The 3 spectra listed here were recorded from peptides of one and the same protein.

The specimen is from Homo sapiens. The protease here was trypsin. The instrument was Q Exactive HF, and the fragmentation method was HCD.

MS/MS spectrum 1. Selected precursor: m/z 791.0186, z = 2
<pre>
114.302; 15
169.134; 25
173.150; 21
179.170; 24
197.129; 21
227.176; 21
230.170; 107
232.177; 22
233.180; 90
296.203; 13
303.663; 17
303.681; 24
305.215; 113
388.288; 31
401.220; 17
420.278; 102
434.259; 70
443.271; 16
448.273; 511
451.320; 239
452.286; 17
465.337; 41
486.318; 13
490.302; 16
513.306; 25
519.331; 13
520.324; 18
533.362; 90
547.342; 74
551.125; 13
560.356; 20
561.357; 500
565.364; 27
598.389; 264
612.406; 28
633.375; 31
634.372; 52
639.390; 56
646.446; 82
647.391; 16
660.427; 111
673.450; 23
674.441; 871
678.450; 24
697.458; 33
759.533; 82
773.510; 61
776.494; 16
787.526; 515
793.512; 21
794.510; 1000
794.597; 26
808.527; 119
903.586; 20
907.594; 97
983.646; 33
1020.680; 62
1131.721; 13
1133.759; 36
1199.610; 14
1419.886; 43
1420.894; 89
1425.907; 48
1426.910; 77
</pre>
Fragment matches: 451.320 = y1 +K(+304.21) | 598.389 = y2 +F | 697.458 = y3 +V | 794.510 = y4 +P | 907.594 = y5 +I | 1020.680 = y6 +L | 1133.759 = y7 +I | 448.273 = b1 +(+304.21)-E(+14.02) | 561.357 = b2 +I | 674.441 = b3 +L | 787.526 = b4 +I | 983.646 = b6 +PV | 776.494 = y4-H2O | 420.278 = a1 | 533.362 = a2 | 646.446 = a3 | 759.533 = a4 | 169.134 = internal-PV-CO | 197.129 = internal-PV | 227.176 = internal-IL | 305.215 = cleaved tag
Assignment: (+304.21)-E(+14.02)ILIPVFK(+304.21) (0.90)

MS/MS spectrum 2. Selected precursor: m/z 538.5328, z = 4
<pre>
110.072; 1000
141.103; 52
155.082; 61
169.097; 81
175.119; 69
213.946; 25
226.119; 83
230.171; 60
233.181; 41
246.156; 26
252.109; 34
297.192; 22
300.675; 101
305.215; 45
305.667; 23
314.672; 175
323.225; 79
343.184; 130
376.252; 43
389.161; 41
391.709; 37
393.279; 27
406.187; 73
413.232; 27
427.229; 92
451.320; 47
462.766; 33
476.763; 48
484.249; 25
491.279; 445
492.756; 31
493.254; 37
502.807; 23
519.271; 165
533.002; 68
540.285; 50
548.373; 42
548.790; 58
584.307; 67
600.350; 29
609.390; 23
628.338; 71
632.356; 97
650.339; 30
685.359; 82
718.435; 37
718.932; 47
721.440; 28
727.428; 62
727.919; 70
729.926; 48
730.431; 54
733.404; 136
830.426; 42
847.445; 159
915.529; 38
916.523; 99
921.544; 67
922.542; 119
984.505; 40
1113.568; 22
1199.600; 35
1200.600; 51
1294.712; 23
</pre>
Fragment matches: 175.119 = y1 +R | 246.156 = y2 +A | 406.187 = y3 +C(+57.02) | 519.271 = y4 +I | 632.356 = y5 +I | 733.404 = y6 +T | 847.445 = y7 +N | 984.505 = y8 +H | 492.756 = y8++ | 1199.600 = y11 +SGA | 376.252 = b1 +(+304.21)-A | 491.279 = b2 +D | 628.338 = b3 +H | 314.672 = b3++ | 685.359 = b4 +G | 343.184 = b4++ | 391.709 = b5++ +P | 427.229 = b6++ +A | 476.763 = b7++ +V | 548.790 = b9++ +SG | 584.307 = b10++ +A | 389.161 = y3-NH3 | 830.426 = y7-NH3 | 305.667 = b3-H2O++ | 141.103 = internal-PA-CO | 155.082 = internal-GP | 169.097 = internal-PA | 226.119 = internal-GPA | 252.109 = internal-HN | 110.072 = Imm-H | 305.215 = cleaved tag | 493.254 = y8++ isotope | 1200.600 = y11 isotope
Assignment: (+304.21)-ADHGPAVSGAHNTIIC(+57.02)AR (0.99)

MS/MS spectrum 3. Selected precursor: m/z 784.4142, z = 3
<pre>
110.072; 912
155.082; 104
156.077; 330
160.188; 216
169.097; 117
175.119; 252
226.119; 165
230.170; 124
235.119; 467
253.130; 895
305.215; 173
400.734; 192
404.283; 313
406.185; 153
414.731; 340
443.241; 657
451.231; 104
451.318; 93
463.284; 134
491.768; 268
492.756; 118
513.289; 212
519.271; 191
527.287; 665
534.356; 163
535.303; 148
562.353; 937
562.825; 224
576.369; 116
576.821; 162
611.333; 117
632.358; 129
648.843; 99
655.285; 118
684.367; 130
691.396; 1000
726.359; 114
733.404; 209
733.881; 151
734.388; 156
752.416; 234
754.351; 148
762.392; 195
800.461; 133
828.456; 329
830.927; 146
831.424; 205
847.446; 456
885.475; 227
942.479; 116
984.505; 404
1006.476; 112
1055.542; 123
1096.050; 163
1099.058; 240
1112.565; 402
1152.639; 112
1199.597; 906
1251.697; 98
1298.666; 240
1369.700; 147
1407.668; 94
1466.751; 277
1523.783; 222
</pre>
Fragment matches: 175.119 = y1 +R | 406.185 = y3 +C(+57.02)A | 519.271 = y4 +I | 632.358 = y5 +I | 733.404 = y6 +T | 847.446 = y7 +N | 984.505 = y8 +H | 492.756 = y8++ | 1055.542 = y9 +A | 1112.565 = y10 +G | 1199.597 = y11 +S | 1298.666 = y12 +V | 1369.700 = y13 +A | 1466.751 = y14 +P | 733.881 = y14++ | 1523.783 = y15 +G | 762.392 = y15++ | 830.927 = y16++ +H | 404.283 = b1 +(+304.21)-V | 576.369 = b3 +TA | 691.396 = b4 +D | 828.456 = b5 +H | 414.731 = b5++ | 885.475 = b6 +G | 443.241 = b6++ | 491.768 = b7++ +P | 527.287 = b8++ +A | 1152.639 = b9 +V | 576.821 = b9++ | 648.843 = b11++ +SG | 684.367 = b12++ +A | 611.333 = b10-H2O++ | 800.461 = a5 | 155.082 = internal-GP | 169.097 = internal-PA | 226.119 = internal-GPA | 110.072 = Imm-H | 305.215 = cleaved tag | 734.388 = y14++ isotope | 831.424 = y16++ isotope
Assignment: (+304.21)-VTADHGPAVSGAHNTIIC(+57.02)AR (0.99)

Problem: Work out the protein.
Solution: ATP-citrate synthase (ACLY, P53396).

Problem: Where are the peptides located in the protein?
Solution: EILIPVFK (547-554), VTADHGPAVSGAHNTIICAR (896-915), ADHGPAVSGAHNTIICAR (898-915).

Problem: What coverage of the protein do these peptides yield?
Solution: 28 of 1101 residues covered (3%).